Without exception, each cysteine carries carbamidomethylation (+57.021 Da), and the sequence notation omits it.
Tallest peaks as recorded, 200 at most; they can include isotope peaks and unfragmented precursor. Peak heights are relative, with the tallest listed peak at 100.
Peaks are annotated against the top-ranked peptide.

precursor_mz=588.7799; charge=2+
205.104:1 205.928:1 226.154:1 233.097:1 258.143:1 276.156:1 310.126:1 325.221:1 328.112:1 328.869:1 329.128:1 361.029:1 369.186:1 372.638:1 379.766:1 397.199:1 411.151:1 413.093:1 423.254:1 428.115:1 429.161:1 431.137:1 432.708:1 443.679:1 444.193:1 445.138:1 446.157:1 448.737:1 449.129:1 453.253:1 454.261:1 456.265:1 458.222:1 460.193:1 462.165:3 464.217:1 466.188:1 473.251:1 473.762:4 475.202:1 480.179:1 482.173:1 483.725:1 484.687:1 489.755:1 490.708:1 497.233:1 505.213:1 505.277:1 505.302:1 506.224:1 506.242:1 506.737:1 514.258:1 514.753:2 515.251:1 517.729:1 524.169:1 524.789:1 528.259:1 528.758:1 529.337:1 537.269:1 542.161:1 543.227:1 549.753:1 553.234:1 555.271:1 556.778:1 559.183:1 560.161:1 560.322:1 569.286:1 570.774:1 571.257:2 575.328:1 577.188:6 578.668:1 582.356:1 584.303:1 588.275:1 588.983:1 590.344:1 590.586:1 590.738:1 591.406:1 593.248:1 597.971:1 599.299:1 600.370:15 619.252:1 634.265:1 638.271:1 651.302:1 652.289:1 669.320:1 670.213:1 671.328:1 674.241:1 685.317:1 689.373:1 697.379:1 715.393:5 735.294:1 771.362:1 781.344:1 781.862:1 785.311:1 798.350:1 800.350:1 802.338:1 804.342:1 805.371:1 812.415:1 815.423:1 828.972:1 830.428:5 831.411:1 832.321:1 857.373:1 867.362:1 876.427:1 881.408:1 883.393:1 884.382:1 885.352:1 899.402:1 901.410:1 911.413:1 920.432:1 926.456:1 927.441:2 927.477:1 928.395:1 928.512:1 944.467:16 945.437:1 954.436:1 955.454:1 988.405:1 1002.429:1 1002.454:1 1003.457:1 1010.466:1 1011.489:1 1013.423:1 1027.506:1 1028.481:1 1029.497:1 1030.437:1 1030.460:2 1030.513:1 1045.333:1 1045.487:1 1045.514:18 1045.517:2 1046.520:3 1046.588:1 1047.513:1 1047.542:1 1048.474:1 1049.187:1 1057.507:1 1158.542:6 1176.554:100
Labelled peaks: 276.156 = y2, 600.370 = y5, 715.393 = y6, 830.428 = y7, 944.467 = y8, 1045.517 = y9, 233.097 = b2, 462.165 = b4, 577.188 = b5, 674.241 = b6, 802.338 = b7, 901.410 = b8, 1030.460 = b9, 258.143 = y2-H2O, 582.356 = y5-H2O, 697.379 = y6-H2O, 812.415 = y7-H2O, 926.456 = y8-H2O, 927.441 = y8-NH3, 464.217 = y8-NH3(2+), 1027.506 = y9-H2O, 1028.481 = y9-NH3, 514.258 = y9-H2O(2+), 514.753 = y9-NH3(2+), 329.128 = b3-H2O, 445.138 = b4-NH3, 559.183 = b5-H2O, 560.161 = b5-NH3, 785.311 = b7-NH3, 883.393 = b8-H2O, 884.382 = b8-NH3, 1013.423 = b9-NH3, 205.104 = a2, 1002.454 = a9, 1176.554 = p, 325.221 = int. PKV, 328.112 = int. DDP, 515.251 = y9-NH3(2+)+i, 1003.457 = a9+i, 1046.520 = y9+i
Shortlist:
1. MTNDDPKVEK	0.99
PTMs: none
Elemental formula: C48H81N13O19S
Precursor error: -3.4 ppm
Share of listed intensity explained: 66%
Bonds covered: 9 of 9
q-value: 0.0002
Source protein: Disulfide bond formation protein B (CCNA_02279, A0A0H3CBN9)
Location: 1-10
Organism: Caulobacter vibrioides

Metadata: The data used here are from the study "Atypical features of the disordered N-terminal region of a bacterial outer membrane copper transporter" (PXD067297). Material from Caulobacter vibrioides NA1000 was analysed. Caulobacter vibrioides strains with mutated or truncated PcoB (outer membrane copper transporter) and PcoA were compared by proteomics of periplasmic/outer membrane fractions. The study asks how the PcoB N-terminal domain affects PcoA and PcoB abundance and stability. Conditions of this sample: strain: NA1000; medium: PYE. Proteins were proteolysed with trypsin. Analysis was carried out on timsTOF Pro.